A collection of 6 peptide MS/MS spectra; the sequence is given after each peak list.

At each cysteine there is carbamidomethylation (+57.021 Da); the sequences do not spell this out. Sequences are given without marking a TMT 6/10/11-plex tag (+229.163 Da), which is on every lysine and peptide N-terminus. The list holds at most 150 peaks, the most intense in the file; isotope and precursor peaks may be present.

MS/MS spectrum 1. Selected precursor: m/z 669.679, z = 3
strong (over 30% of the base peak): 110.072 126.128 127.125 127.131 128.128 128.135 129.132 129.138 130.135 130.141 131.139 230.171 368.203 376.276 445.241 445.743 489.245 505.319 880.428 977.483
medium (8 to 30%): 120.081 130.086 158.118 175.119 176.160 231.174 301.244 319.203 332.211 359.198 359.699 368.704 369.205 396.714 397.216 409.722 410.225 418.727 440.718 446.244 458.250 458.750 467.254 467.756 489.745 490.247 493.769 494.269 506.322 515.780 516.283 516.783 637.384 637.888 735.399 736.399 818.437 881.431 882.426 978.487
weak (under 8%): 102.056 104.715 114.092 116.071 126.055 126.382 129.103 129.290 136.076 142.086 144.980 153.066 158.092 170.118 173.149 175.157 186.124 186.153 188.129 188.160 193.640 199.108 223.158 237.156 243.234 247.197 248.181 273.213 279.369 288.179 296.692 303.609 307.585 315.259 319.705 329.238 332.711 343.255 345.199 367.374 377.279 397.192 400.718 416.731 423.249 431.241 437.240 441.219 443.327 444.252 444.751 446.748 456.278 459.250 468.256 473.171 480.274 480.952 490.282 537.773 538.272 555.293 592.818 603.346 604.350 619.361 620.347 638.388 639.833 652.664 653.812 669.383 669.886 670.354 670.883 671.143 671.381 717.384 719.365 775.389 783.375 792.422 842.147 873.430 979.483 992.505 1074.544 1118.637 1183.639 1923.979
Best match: RSFDTPPPPM[Dioxidation]DEK, probability 0.90
Molecular formula: C82[13C]8H141N19[15N]2O28S
Calculated monoisotopic mass: 2006.0185 Da
Protein: Phosphoglycerate mutase 2 (Pgam2, O70250)
Observed mass: 2006.015 Da
Peak assignments: 376.276 = y1, 505.319 = y2, 620.347 = y3, 783.375 = y4, 880.428 = y5, 440.718 = y5++, 977.483 = y6, 489.245 = y6++, 1074.544 = y7, 537.773 = y7++, 193.640 = b1++, 237.156 = b2++, 735.399 = b4, 368.203 = b4++, 418.727 = b5++, 467.254 = b6++, 515.780 = b7++, 456.278 = b2-NH3, 603.346 = b3-NH3, 717.384 = b4-H2O, 359.198 = b4-H2O++, 818.437 = b5-H2O, 409.722 = b5-H2O++, 458.250 = b6-H2O++, 199.108 = internal-TP, 473.171 = internal-PPM[Dioxidation]D, 102.056 = E immonium, 120.081 = F immonium, 230.171 = intact tag, 126.128 = reporter ion, 127.125 = reporter ion, 127.131 = reporter ion, 128.128 = reporter ion, 128.135 = reporter ion, 129.132 = reporter ion, 129.138 = reporter ion, 130.135 = reporter ion, 130.141 = reporter ion, 131.139 = reporter ion, 231.174 = intact tag M+1, 359.699 = b4-H2O++ M+1, 368.704 = b4++ M+1, 369.205 = b4++ M+2, 377.279 = y1 M+1, 410.225 = b5-H2O++ M+1, 441.219 = y5++ M+1, 458.750 = b6-H2O++ M+1, 459.250 = b6-H2O++ M+2, 489.745 = y6++ M+1, 490.247 = y6++ M+2, 506.322 = y2 M+1, 516.283 = b7++ M+1, 516.783 = b7++ M+2, 538.272 = y7++ M+1, 604.350 = b3-NH3 M+1, 736.399 = b4 M+1, 881.431 = y5 M+1, 978.487 = y6 M+1, 979.483 = y6 M+2

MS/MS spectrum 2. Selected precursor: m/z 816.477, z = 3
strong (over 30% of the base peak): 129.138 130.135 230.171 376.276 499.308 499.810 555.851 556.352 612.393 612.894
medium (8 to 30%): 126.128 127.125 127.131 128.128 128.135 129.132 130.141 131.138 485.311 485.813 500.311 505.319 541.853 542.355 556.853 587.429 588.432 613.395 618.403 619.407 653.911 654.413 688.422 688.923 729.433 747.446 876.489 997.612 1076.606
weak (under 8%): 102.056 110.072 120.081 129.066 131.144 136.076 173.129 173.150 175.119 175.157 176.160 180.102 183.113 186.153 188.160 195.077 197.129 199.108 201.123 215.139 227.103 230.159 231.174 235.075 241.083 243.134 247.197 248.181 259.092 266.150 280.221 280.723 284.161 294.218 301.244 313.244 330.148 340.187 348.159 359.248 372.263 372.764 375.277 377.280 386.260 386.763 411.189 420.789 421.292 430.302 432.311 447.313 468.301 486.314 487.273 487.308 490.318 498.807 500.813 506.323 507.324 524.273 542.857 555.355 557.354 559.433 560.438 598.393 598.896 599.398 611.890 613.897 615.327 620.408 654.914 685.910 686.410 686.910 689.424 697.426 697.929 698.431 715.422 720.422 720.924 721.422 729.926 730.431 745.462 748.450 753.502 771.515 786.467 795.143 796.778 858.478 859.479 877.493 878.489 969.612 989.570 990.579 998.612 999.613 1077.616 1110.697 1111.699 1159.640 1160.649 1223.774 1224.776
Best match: KPSPEILM[Oxidation]SLEELEK at M+1, probability 0.99
Molecular formula: C101[13C]12H191N20[15N]3O33S
Calculated monoisotopic mass: 2445.4009 Da
Protein: Intermembrane lipid transfer protein VPS13A (Vps13a, Q5H8C4)
Observed mass: 2446.409 Da (M+1 peak)
Peak assignments: 376.276 = y1, 505.319 = y2, 618.403 = y3, 747.446 = y4, 876.489 = y5, 989.570 = y6, 1076.606 = y7, 587.429 = b1, 294.218 = b1++, 771.515 = b3, 386.260 = b3++, 997.612 = b5, 499.308 = b5++, 1110.697 = b6, 555.851 = b6++, 1223.774 = b7, 612.393 = b7++, 685.910 = b8++, 729.433 = b9++, 359.248 = y1-NH3, 487.308 = y2-H2O, 858.478 = y5-H2O, 1159.640 = y8-CH4SO, 753.502 = b3-H2O, 720.422 = b9-H2O++, 559.433 = a1, 969.612 = a5, 173.129 = internal-SL-CO, 183.113 = internal-SL-H2O, 199.108 = internal-PE-CO, 201.123 = internal-SL, 215.139 = internal-EI-CO, 227.103 = internal-PE, 235.075 = internal-M[Oxidation]S, 241.083 = internal-EE-H2O, 243.134 = internal-EI, 259.092 = internal-EE, 330.148 = internal-LM[Oxidation]S-H2O, 340.187 = internal-PEI, 348.159 = internal-LM[Oxidation]S, 411.189 = internal-PSPE, 524.273 = internal-PSPEI, 102.056 = E immonium, 230.171 = intact tag, 126.128 = reporter ion, 127.125 = reporter ion, 127.131 = reporter ion, 128.128 = reporter ion, 128.135 = reporter ion, 129.132 = reporter ion, 129.138 = reporter ion, 130.135 = reporter ion, 130.141 = reporter ion, 131.138 = reporter ion, 131.144 = reporter ion, 231.174 = intact tag M+1, 377.280 = y1 M+1, 386.763 = b3++ M+1, 499.810 = b5++ M+1, 500.311 = b5++ M+2, 500.813 = b5++ M+3, 506.323 = y2 M+1, 507.324 = y2 M+2, 556.352 = b6++ M+1, 556.853 = b6++ M+2, 557.354 = b6++ M+3, 560.438 = a1 M+1, 588.432 = b1 M+1, 612.894 = b7++ M+1, 613.395 = b7++ M+2, 613.897 = b7++ M+3, 619.407 = y3 M+1, 620.408 = y3 M+2, 686.410 = b8++ M+1, 686.910 = b8++ M+2, 720.924 = b9-H2O++ M+1, 721.422 = b9-H2O++ M+2, 748.450 = y4 M+1, 859.479 = y5-H2O M+1, 877.493 = y5 M+1, 878.489 = y5 M+2, 990.579 = y6 M+1, 998.612 = b5 M+1, 999.613 = b5 M+2, 1077.616 = y7 M+1, 1111.699 = b6 M+1, 1160.649 = y8-CH4SO M+1, 1224.776 = b7 M+1

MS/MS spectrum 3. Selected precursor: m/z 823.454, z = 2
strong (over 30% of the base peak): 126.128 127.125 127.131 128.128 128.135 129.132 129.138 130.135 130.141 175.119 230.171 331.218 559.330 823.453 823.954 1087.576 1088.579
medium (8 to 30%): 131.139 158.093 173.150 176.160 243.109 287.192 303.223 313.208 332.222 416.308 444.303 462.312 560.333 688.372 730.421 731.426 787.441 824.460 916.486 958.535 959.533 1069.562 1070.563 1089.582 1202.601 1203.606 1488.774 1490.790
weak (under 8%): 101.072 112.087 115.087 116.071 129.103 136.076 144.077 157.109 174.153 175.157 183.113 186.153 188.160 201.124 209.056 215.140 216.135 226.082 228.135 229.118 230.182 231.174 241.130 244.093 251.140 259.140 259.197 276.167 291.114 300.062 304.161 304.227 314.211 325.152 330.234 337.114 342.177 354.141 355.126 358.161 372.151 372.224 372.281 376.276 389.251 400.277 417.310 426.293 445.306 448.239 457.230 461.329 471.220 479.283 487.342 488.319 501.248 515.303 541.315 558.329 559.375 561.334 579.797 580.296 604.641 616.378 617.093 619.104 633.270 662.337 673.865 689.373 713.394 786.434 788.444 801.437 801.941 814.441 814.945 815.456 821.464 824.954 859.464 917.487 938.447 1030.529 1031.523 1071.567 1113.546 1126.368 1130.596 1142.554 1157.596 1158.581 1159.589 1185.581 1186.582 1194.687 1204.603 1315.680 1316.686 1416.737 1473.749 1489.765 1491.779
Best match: TIN[Deamidated]EVENQVLTR, probability 0.99
Molecular formula: C67[13C]4H121N18[15N]O25
Calculated monoisotopic mass: 1644.8886 Da
Protein: Alpha-actinin-3 (Actn3, O88990)
Observed mass: 1644.893 Da
Peak assignments: 175.119 = y1, 276.167 = y2, 389.251 = y3, 488.319 = y4, 616.378 = y5, 730.421 = y6, 859.464 = y7, 958.535 = y8, 1087.576 = y9, 1202.601 = y10, 1315.680 = y11, 331.218 = b1, 444.303 = b2, 559.330 = b3, 688.372 = b4, 787.441 = b5, 916.486 = b6, 1030.529 = b7, 1158.581 = b8, 157.109 = y1-H2O, 158.093 = y1-NH3, 259.140 = y2-NH3, 372.224 = y3-NH3, 713.394 = y6-NH3, 1069.562 = y9-H2O, 1185.581 = y10-NH3, 426.293 = b2-H2O, 541.315 = b3-H2O, 303.223 = a1, 416.308 = a2, 1130.596 = a8, 814.441 = p-H2O++, 814.945 = p-NH3++, 823.453 = p++, 201.124 = internal-IN[Deamidated]-CO, 215.140 = internal-LT, 226.082 = internal-EN-H2O, 228.135 = internal-QV, 229.118 = internal-IN[Deamidated], 243.109 = internal-NQ, 244.093 = internal-EN, 314.211 = internal-VLT, 342.177 = internal-NQV, 354.141 = internal-ENQ-H2O, 358.161 = internal-IN[Deamidated]E, 372.151 = internal-ENQ, 457.230 = internal-IN[Deamidated]EV, 471.220 = internal-VENQ, 101.072 = Q immonium, 112.087 = R-NH3 immonium, 230.171 = intact tag, 126.128 = reporter ion, 127.125 = reporter ion, 127.131 = reporter ion, 128.128 = reporter ion, 128.135 = reporter ion, 129.132 = reporter ion, 129.138 = reporter ion, 130.135 = reporter ion, 130.141 = reporter ion, 131.139 = reporter ion, 231.174 = intact tag M+1, 304.227 = a1 M+1, 332.222 = b1 M+1, 417.310 = a2 M+1, 445.306 = b2 M+1, 560.333 = b3 M+1, 561.334 = b3 M+2, 689.373 = b4 M+1, 731.426 = y6 M+1, 788.444 = b5 M+1, 823.954 = p++ M+1, 824.460 = p++ M+2, 917.487 = b6 M+1, 959.533 = y8 M+1, 1031.523 = b7 M+1, 1070.563 = y9-H2O M+1, 1071.567 = y9-H2O M+2, 1088.579 = y9 M+1, 1089.582 = y9 M+2, 1159.589 = b8 M+1, 1186.582 = y10-NH3 M+1, 1203.606 = y10 M+1, 1204.603 = y10 M+2, 1316.686 = y11 M+1

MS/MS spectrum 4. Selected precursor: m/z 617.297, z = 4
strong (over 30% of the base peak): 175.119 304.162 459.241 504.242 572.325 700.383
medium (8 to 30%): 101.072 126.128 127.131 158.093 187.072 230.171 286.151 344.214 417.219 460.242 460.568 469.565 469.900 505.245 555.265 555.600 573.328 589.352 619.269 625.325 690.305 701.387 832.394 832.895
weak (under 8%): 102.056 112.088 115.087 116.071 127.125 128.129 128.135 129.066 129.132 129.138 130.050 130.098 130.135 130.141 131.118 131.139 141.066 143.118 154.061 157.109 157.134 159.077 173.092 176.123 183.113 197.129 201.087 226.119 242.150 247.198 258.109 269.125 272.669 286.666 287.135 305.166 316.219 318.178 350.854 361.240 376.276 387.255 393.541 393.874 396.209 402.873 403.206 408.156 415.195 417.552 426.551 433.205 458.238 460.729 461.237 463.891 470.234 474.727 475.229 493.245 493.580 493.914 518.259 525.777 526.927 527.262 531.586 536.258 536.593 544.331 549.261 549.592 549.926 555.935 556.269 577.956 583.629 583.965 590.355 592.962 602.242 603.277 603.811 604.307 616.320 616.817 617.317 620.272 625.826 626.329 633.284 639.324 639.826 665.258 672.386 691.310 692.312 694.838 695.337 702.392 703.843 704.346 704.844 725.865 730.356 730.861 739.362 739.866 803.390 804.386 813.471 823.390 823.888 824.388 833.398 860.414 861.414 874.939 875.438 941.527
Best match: NDLQLQVQAEAEGLADAEER with a calcium ion in place of two protons (+37.947 Da); the site is not settled, probability 0.90
Protein: Myosin-2 (Myh2, G3UW82)
Observed mass: 2465.159 Da
Peak assignments: 175.119 = y1, 304.162 = y2, 433.205 = y3, 504.242 = y4, 619.269 = y5, 690.305 = y6, 803.390 = y7, 860.414 = y8, 344.214 = b1, 459.241 = b2, 572.325 = b3, 700.383 = b4, 813.471 = b5, 941.527 = b6, 157.109 = y1-H2O, 158.093 = y1-NH3, 286.151 = y2-H2O, 287.135 = y2-NH3, 415.195 = y3-H2O, 602.242 = y5-NH3, 316.219 = a1, 544.331 = a3, 672.386 = a4, 159.077 = internal-EG-CO, 173.092 = internal-AE-CO, 187.072 = internal-EG, 201.087 = internal-AE, 242.150 = internal-LQ, 258.109 = internal-AEG, 101.072 = Q immonium, 102.056 = E immonium, 112.088 = R-NH3 immonium, 230.171 = intact tag, 126.128 = reporter ion, 127.125 = reporter ion, 127.131 = reporter ion, 128.129 = reporter ion, 128.135 = reporter ion, 129.132 = reporter ion, 129.138 = reporter ion, 130.135 = reporter ion, 130.141 = reporter ion, 131.139 = reporter ion, 176.123 = y1 M+1, 305.166 = y2 M+1, 460.242 = b2 M+1, 505.245 = y4 M+1, 573.328 = b3 M+1, 620.272 = y5 M+1, 691.310 = y6 M+1, 692.312 = y6 M+2, 701.387 = b4 M+1, 702.392 = b4 M+2, 804.386 = y7 M+1, 861.414 = y8 M+1

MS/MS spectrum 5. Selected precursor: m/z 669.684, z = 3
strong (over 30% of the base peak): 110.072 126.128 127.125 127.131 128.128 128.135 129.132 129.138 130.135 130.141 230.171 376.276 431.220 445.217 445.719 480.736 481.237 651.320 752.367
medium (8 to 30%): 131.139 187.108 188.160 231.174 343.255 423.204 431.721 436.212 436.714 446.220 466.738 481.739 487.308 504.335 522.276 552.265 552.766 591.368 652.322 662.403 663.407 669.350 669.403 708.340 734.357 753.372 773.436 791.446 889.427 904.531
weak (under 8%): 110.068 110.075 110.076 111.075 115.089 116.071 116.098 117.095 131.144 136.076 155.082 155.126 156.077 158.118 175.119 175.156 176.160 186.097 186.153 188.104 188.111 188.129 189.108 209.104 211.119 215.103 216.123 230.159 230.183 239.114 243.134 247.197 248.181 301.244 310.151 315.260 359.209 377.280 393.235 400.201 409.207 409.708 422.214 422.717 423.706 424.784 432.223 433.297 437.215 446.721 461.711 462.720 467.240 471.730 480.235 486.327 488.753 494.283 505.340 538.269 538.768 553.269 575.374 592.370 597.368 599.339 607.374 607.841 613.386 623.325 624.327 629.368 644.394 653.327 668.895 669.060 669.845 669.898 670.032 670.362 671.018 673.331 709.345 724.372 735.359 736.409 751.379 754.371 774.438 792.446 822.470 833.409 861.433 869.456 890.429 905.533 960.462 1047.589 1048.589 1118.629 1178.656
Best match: YEETHAE[Methyl]LEASQK, probability 0.90
Molecular formula: C82[13C]8H141N19[15N]2O30
Calculated monoisotopic mass: 2006.0362 Da
Observed mass: 2006.030 Da
Peak assignments: 376.276 = y1, 504.335 = y2, 591.368 = y3, 662.403 = y4, 791.446 = y5, 904.531 = y6, 1047.589 = y7, 1118.629 = y8, 393.235 = b1, 522.276 = b2, 651.320 = b3, 752.367 = b4, 889.427 = b5, 445.217 = b5++, 960.462 = b6, 480.736 = b6++, 552.265 = b7++, 673.331 = b9++, 486.327 = y2-H2O, 487.308 = y2-NH3, 644.394 = y4-H2O, 773.436 = y5-H2O, 734.357 = b4-H2O, 436.212 = b5-H2O++, 471.730 = b6-H2O++, 494.283 = a2, 623.325 = a3, 724.372 = a4, 861.433 = a5, 187.108 = internal-AE[Methyl]-CO, 209.104 = internal-HA, 211.119 = internal-TH-CO, 215.103 = internal-AE[Methyl], 239.114 = internal-TH, 243.134 = internal-LE, 310.151 = internal-THA, 110.072 = H immonium, 136.076 = Y immonium, 230.171 = intact tag, 126.128 = reporter ion, 127.125 = reporter ion, 127.131 = reporter ion, 128.128 = reporter ion, 128.135 = reporter ion, 129.132 = reporter ion, 129.138 = reporter ion, 130.135 = reporter ion, 130.141 = reporter ion, 131.139 = reporter ion, 131.144 = reporter ion, 111.075 = H immonium M+1, 231.174 = intact tag M+1, 377.280 = y1 M+1, 436.714 = b5-H2O++ M+1, 437.215 = b5-H2O++ M+2, 445.719 = b5++ M+1, 446.220 = b5++ M+2, 446.721 = b5++ M+3, 481.237 = b6++ M+1, 481.739 = b6++ M+2, 505.340 = y2 M+1, 552.766 = b7++ M+1, 553.269 = b7++ M+2, 592.370 = y3 M+1, 624.327 = a3 M+1, 652.322 = b3 M+1, 653.327 = b3 M+2, 663.407 = y4 M+1, 735.359 = b4-H2O M+1, 753.372 = b4 M+1, 754.371 = b4 M+2, 774.438 = y5-H2O M+1, 792.446 = y5 M+1, 890.429 = b5 M+1, 905.533 = y6 M+1, 1048.589 = y7 M+1

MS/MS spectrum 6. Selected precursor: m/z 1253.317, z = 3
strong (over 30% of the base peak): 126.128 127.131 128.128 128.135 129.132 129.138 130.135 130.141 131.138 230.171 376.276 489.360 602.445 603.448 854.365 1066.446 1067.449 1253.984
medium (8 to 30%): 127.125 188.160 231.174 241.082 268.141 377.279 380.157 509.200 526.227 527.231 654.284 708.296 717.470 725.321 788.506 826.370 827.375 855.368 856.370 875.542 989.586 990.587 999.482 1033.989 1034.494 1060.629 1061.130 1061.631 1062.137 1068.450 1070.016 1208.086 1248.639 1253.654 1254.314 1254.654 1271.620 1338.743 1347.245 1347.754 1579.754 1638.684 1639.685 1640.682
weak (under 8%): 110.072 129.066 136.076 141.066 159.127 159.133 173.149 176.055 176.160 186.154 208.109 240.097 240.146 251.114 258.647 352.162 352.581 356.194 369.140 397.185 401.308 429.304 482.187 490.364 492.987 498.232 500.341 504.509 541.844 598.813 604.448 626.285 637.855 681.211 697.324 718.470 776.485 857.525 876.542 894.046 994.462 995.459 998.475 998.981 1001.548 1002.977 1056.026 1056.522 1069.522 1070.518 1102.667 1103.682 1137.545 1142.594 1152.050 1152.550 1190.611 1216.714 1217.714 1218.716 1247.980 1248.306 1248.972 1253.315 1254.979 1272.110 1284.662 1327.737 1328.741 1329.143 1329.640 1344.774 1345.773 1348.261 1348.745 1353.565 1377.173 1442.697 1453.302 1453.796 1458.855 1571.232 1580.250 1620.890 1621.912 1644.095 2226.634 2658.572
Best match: EEQAEPDGTEVADKAAYLQNLNSADLLK and a potassium ion in place of a proton (+37.956 Da), position not fixed by the fragments, probability 0.90
Protein: Myosin-1 (Myh1, Q5SX40)
Observed mass: 3756.929 Da
Peak assignments: 376.276 = y1, 489.360 = y2, 602.445 = y3, 717.470 = y4, 788.506 = y5, 875.542 = y6, 989.586 = y7, 1102.667 = y8, 1216.714 = y9, 1344.774 = y10, 1620.890 = y12, 1060.629 = y15++, 654.284 = b3, 725.321 = b4, 854.365 = b5, 1066.446 = b7, 1353.565 = b10, 1638.684 = b13, 998.475 = b14++, 1033.989 = b15++, 1069.522 = b16++, 1271.620 = b19++, 857.525 = y6-H2O, 1327.737 = y10-NH3, 708.296 = b4-NH3, 626.285 = a3, 1253.315 = p+++, 356.194 = internal-LQN, 401.308 = internal-KA-CO, 429.304 = internal-KA, 500.341 = internal-KAA, 136.076 = Y immonium, 230.171 = intact tag, 126.128 = reporter ion, 127.125 = reporter ion, 127.131 = reporter ion, 128.128 = reporter ion, 128.135 = reporter ion, 129.132 = reporter ion, 129.138 = reporter ion, 130.135 = reporter ion, 130.141 = reporter ion, 131.138 = reporter ion, 231.174 = intact tag M+1, 377.279 = y1 M+1, 490.364 = y2 M+1, 603.448 = y3 M+1, 604.448 = y3 M+2, 718.470 = y4 M+1, 855.368 = b5 M+1, 856.370 = b5 M+2, 876.542 = y6 M+1, 990.587 = y7 M+1, 998.981 = b14++ M+1, 999.482 = b14++ M+2, 1034.494 = b15++ M+1, 1061.130 = y15++ M+1, 1061.631 = y15++ M+2, 1062.137 = y15++ M+3, 1067.449 = b7 M+1, 1068.450 = b7 M+2, 1217.714 = y9 M+1, 1218.716 = y9 M+2, 1253.654 = p+++ M+1, 1253.984 = p+++ M+2, 1254.314 = p+++ M+3, 1328.741 = y10-NH3 M+1, 1345.773 = y10 M+1, 1639.685 = b13 M+1, 1640.682 = b13 M+2

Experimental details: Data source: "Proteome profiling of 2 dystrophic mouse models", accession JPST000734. Species of origin: Mus musculus. Cleaved with trypsin. Fragment spectra were generated by HCD and measured on Q Exactive.